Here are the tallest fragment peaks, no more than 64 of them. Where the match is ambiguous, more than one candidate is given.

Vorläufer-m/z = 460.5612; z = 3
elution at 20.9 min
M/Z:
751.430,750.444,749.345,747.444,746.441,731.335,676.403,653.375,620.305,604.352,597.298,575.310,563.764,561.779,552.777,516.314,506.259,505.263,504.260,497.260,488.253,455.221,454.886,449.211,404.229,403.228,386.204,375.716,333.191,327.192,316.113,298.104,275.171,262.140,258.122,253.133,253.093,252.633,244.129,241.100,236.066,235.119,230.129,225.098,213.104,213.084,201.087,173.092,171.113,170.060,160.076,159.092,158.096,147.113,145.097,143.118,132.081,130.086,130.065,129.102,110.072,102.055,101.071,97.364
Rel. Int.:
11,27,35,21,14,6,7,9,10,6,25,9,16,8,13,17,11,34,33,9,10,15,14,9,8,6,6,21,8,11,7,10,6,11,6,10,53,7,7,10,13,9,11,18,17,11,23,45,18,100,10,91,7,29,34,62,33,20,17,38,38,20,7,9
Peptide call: WAEENPHLQQK (firm)
Molecular formula: C61H90N18O19; Theoretical neutral mass: 1378.6630 Da; Matched intensity: 35%; Bonds covered: 9 of 10; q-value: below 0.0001; Species: Paracoccus denitrificans; Residues whose order the peaks leave open: E4-N5
Peak annotations: 101.071 [imm. Q], 102.055 [imm. E], 110.072 [imm. H], 129.102 [y1-H2O], 130.086 [y1-NH3], 147.113 [y1], 159.092 [imm. W], 230.129 [a2], 258.122 [b2], 275.171 [y2], 327.192 [y5^2], 375.716 [y6^2], 386.204 [y3-NH3], 403.228 [y3], 454.886 [precursor-NH3^3], 455.221 [precursor-NH3^3 13C], 488.253 [y8-H2O^2], 497.260 [y8^2], 516.314 [y4], 552.777 [y9-H2O^2], 561.779 [y9^2], 597.298 [y10^2], 653.375 [y5]

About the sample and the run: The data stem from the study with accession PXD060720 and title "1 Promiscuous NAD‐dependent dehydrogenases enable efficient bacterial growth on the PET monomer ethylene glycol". Sample organism: Paracoccus denitrificans SD1. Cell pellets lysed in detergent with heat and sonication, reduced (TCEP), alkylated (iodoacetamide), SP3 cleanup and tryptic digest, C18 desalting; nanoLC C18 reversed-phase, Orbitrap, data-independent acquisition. enzyme=trypsin. Tandem mass spectra were obtained on Orbitrap Exploris 480 by means of HCD fragmentation.